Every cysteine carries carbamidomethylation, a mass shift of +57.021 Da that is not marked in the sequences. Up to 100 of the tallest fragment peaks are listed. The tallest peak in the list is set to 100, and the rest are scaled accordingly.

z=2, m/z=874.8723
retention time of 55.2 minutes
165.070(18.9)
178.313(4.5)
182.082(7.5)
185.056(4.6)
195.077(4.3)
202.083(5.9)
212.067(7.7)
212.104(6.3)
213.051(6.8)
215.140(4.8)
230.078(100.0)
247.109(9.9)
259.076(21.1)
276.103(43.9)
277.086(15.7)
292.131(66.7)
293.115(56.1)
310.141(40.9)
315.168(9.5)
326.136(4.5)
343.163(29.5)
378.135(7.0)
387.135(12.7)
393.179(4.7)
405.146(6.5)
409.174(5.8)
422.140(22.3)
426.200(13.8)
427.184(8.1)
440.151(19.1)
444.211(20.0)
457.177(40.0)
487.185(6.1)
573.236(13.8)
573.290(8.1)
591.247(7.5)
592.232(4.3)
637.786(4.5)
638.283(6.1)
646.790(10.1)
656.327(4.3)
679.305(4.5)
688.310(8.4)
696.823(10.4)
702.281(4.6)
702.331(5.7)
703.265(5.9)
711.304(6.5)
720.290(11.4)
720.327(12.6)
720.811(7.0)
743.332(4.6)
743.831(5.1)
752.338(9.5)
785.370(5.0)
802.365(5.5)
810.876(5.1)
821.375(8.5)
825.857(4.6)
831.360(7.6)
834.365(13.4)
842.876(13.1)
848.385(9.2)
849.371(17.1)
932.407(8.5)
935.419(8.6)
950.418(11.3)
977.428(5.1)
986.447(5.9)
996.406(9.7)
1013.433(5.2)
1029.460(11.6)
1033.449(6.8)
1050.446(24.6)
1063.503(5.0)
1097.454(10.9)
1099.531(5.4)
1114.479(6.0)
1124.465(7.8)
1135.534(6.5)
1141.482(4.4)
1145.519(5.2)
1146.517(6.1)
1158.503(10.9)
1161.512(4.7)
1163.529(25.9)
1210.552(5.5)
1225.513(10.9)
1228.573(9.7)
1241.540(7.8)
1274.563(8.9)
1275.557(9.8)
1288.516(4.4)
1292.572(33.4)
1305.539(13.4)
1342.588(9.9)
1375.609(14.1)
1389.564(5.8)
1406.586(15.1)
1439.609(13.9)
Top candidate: DNLTM(+15.99)EKSDLEM(+15.99)QY (99%)
Calculated mass: 1747.7281 Da
Precursor error: +1.1 ppm
Explained intensity: 74%
Bonds covered: 12 of 13
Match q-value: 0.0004
Protein match: Keratin, type I cytoskeletal 9 (KRT9, P35527)
Residues: 265-278
Organism: Homo sapiens
Order not shown by the fragments: D1-N2
Assigned peaks: y1 at 182.082; a2 at 202.083; b2-H2O at 212.067; b2-NH3 at 213.051; int(LT) at 215.140; b2 at 230.078; int(M(+15.99)E-H2O) at 259.076; int(M(+15.99)Q) at 276.103; int(M(+15.99)E) at 277.086; y2-H2O at 292.131; y2-NH3 at 293.115; y2 at 310.141; a3 at 315.168; b3-NH3 at 326.136; b3 at 343.163; int(TM(+15.99)E) at 378.135; int(EM(+15.99)Q-H2O) at 387.135; y3-CH4SO at 393.179; int(EM(+15.99)Q) at 405.146; b4-H2O at 426.200; b4-NH3 at 427.184; y3-NH3 at 440.151; b4 at 444.211; y3 at 457.177; b5-H2O at 573.236; b5 at 591.247; b11-H2O²⁺ at 637.786; b11-NH3²⁺ at 638.283; b11²⁺ at 646.790; b6-H2O at 702.281; b6-NH3 at 703.265; b12-H2O²⁺ at 711.304; b6 at 720.290; b7-NH3 at 831.360; parent-CH4SO²⁺ at 842.876; b7 at 848.385; b8 at 935.419; b9-CH4SO at 986.447; y8 at 1029.460; b9 at 1050.446; b10-CH4SO at 1099.531; a10 at 1135.534; y9-NH3 at 1141.482; b10-H2O at 1145.519; b10-H2O M+1 at 1146.517; y9 at 1158.503; b10 at 1163.529; b11-CH4SO at 1228.573; y10-CH4SO at 1241.540; b11-H2O at 1274.563; b11-NH3 at 1275.557; y10-NH3 at 1288.516; b11 at 1292.572; y10 at 1305.539; y11-CH4SO at 1342.588; b12-CH4SO at 1375.609; y11-NH3 at 1389.564; y11 at 1406.586; b12 at 1439.609

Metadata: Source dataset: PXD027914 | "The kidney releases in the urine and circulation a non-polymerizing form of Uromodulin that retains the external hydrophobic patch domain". Organism(s): Homo sapiens. Recorded for this sample: method: Orbitrap Fusion Lumos, chymotrypsin digest, EThcD. The protein sample was treated with chymotrypsin for digestion. The peptide ions were fragmented by HCD.